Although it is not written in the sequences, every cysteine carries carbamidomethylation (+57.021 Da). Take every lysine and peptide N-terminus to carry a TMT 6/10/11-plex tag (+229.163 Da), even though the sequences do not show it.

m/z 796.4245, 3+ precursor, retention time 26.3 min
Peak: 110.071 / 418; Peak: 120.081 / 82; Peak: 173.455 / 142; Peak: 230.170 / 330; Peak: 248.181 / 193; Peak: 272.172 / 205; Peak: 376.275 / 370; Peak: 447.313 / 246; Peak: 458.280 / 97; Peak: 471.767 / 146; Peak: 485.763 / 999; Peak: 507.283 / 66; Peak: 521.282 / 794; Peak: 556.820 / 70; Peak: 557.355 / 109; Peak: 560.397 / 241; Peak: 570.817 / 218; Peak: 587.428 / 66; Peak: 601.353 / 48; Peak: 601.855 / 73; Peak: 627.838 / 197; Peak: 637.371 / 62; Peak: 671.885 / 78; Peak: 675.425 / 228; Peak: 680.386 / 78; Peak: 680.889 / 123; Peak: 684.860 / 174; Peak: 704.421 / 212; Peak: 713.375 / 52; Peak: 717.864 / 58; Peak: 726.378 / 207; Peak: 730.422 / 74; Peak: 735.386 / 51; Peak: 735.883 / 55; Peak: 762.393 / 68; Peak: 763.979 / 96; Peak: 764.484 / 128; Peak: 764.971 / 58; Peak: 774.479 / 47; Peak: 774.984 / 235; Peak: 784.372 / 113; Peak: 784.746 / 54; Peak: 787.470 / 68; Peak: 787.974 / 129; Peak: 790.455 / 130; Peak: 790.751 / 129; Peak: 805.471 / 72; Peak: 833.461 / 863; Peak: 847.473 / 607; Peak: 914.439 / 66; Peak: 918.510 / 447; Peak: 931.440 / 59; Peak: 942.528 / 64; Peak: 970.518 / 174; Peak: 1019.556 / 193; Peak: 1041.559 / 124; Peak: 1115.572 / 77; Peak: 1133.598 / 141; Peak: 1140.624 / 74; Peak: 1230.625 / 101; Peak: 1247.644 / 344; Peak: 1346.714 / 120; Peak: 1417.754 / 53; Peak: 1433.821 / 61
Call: VEVFEHAVNNTAGDDLAK [0.99]
Molecular formula: C99[13C]8H169N25[15N]2O34
Precursor mass error: -0.7 ppm
Matched intensity: 77%
Bonds covered: 16 of 17
Protein match: Serine/threonine-protein kinase mTOR (MTOR, P42345)
Position in protein: 2284-2301
Residues whose order the peaks leave open: V1-E2
Peaks accounted for:
mz,ion
485.76,b6²⁺
833.46,b5
521.28,b7²⁺
847.47,y6
918.51,y7
110.07,imm(H)
376.28,y1
1247.64,y10
230.17,whole tag
447.31,y2
560.40,y3
675.43,y4
570.82,b8²⁺
704.42,b4
726.38,b11-H2O²⁺
627.84,b9²⁺
1019.56,y8
970.52,b6
684.86,b10²⁺
1133.60,y9
790.46,y5
790.75,parent-NH3³⁺
1041.56,b7
1346.71,y11
557.36,b3
1230.63,y10-NH3
458.28,b2
120.08,imm(F)
1140.62,b8
805.47,a5
762.39,b12-NH3²⁺
914.44,b15²⁺
942.53,a6
735.88,b11²⁺ iso1
1417.75,y12
735.39,b11²⁺

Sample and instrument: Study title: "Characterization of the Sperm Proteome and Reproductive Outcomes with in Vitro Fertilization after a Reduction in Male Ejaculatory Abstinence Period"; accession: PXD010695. This sample is of Homo sapiens origin. Peptides were generated by digestion with trypsin. The instrument was Orbitrap Fusion, and the fragmentation method was HCD.